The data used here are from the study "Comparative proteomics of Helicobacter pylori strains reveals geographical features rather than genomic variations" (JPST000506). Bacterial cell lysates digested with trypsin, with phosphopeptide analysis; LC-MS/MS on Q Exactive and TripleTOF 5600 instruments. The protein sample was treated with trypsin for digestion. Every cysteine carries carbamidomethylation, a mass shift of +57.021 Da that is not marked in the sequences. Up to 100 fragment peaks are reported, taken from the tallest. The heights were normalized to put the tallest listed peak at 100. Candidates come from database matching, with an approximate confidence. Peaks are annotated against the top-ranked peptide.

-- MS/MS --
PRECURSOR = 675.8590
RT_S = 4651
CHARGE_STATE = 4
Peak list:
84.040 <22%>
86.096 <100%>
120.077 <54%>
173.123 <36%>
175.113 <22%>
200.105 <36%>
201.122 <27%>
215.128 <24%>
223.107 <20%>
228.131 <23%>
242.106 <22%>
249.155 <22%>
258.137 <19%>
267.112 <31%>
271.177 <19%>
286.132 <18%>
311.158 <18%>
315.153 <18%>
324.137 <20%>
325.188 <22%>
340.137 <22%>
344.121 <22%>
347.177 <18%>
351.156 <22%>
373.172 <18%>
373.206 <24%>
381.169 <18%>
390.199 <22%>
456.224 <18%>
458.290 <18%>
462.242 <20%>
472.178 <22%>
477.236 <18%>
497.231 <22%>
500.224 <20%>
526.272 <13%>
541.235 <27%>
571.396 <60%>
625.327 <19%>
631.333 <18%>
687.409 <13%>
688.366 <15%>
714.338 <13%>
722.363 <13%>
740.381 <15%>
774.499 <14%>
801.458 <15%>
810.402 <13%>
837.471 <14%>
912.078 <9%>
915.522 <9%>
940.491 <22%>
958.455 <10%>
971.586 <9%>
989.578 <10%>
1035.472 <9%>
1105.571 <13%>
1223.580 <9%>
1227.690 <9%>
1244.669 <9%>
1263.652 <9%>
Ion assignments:
86.10,imm. L/I
173.12,a2
201.12,b2
228.13,int. LGG
258.14,y2-H2O
347.18,int. FQA
373.17,y3-NH3
390.20,y3
497.23,b5-NH3
631.33,y6
688.37,y7
801.46,y8
810.40,b8-NH3
940.49,b9
971.59,y10
Sequence: SIAQNAQNIFQALMQAGILGGLANEK
Assignment confidence: fairly confident, 90%
Lower-ranked matches: none
Chemical formula: C117H194N34O37S; Monoisotopic mass: 2699.4065 Da; Error: +0.2 ppm; Share of listed intensity explained: 30%; Bond coverage: 7 of 25; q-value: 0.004; Neutral mass: 2699.407 Da; Stretches of unproven order: S1-I2, A3-I9, F10-A16, G17-I18, G21-A23, N24-K26